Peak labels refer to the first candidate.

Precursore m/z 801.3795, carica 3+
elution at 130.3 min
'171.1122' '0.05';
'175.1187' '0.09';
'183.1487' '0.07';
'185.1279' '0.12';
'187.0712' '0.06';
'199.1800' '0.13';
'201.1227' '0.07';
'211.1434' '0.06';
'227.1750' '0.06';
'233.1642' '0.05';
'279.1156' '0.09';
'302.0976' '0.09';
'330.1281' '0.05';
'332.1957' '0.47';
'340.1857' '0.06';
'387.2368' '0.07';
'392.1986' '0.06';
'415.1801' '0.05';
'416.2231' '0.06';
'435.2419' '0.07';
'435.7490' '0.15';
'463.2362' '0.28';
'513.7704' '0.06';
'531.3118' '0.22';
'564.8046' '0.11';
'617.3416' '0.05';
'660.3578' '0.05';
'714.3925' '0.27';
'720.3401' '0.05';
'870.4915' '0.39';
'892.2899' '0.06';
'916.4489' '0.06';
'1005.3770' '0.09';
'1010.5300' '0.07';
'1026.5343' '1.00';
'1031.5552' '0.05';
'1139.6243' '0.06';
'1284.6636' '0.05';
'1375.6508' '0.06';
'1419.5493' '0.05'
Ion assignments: {"y5": 531.3118, "y6 +E": 660.3578, "y8 +PL": 870.4915, "y8++": 435.7490, "y12": 1284.6636, "b9": 892.2899, "b10 +L": 1005.3770, "b14": 1419.5493, "GDE internal": 302.0976, "PLE internal": 340.1857, "LGED internal": 415.1801}
What it could be:
* MGDEGGESELLGEDLPLEPSVTK	90%
Modifications: none; Precursor mass error: -1.7 ppm; Bonds covered: 7 of 22; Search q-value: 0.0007
Probably mixed in: AIFMIPTNPPPTFR [z=2] - y1 175.1187, b2 185.1279, b3 332.1957, b4 463.2362, y5 617.3416, y6 714.3925, y9 1026.5343, y10 1139.6243

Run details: The study covers Homo sapiens and Mus musculus. The digest was prepared with trypsin. Note that the instrument was Q Exactive.